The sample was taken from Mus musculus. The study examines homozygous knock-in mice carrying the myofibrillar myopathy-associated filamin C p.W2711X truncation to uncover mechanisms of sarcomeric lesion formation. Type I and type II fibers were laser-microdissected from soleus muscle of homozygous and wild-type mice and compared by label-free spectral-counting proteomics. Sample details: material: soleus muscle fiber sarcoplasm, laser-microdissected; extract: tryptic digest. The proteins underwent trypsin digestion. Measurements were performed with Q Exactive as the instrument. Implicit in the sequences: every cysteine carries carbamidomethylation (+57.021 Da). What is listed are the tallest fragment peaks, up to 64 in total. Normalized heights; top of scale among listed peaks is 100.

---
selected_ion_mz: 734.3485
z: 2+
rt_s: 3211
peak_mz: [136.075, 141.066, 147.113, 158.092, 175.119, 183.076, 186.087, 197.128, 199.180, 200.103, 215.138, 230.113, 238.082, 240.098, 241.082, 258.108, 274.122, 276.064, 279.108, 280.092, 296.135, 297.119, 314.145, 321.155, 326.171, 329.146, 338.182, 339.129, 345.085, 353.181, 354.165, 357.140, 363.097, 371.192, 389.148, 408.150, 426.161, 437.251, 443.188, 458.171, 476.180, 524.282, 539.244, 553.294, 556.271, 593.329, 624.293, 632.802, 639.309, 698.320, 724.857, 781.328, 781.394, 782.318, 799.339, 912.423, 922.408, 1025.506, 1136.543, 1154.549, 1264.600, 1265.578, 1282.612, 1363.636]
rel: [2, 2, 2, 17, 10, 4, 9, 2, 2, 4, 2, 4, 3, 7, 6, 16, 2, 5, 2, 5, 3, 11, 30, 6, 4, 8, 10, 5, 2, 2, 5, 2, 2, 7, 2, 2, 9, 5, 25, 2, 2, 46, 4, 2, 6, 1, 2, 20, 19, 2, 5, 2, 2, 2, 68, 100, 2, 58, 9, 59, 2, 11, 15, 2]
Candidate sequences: {"NAQEILCDSVYR": "secure, 99%"}
Theoretical neutral mass: 1466.6824 Da
Intensity explained: 90%
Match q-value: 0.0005
Protein match: Nebulin (Neb, A0A571BF58)
Protein positions: 4619-4630
Species: Mus musculus
Measured neutral mass: 1466.682 Da
Residues whose order the peaks leave open: N1-A2
Annotation: [(912.423, "y(7)"), (799.339, "y(6)"), (1154.549, "y(9)"), (1025.506, "y(8)"), (524.282, "y(4)"), (314.145, "b(3)"), (443.188, "b(4)"), (632.802, "y(10)-H2O 2+"), (639.309, "y(5)"), (158.092, "a(2)"), (258.108, "int(QE)"), (1282.612, "y(10)"), (297.119, "b(3)-NH3"), (1265.578, "y(10)-NH3"), (175.119, "y(1)"), (338.182, "y(2)"), (1136.543, "y(9)-H2O"), (426.161, "b(4)-NH3"), (186.087, "b(2)"), (329.146, "int(AQE)"), (371.192, "int(QEI)"), (240.098, "int(QE-H2O)"), (556.271, "b(5)"), (321.155, "y(2)-NH3"), (276.064, "int(CD)"), (437.251, "y(3)"), (200.103, "int(AQ)"), (230.113, "int(QE-CO)"), (539.244, "b(5)-NH3"), (296.135, "b(3)-H2O"), (345.085, "int(CDS-H2O)"), (136.075, "imm Y"), (389.148, "int(LCD)"), (781.328, "y(6)-H2O"), (353.181, "int(QEI-H2O)"), (782.318, "y(6)-NH3"), (1264.600, "y(10)-H2O"), (363.097, "int(CDS)"), (476.180, "int(LCDS)"), (274.122, "int(LC)")]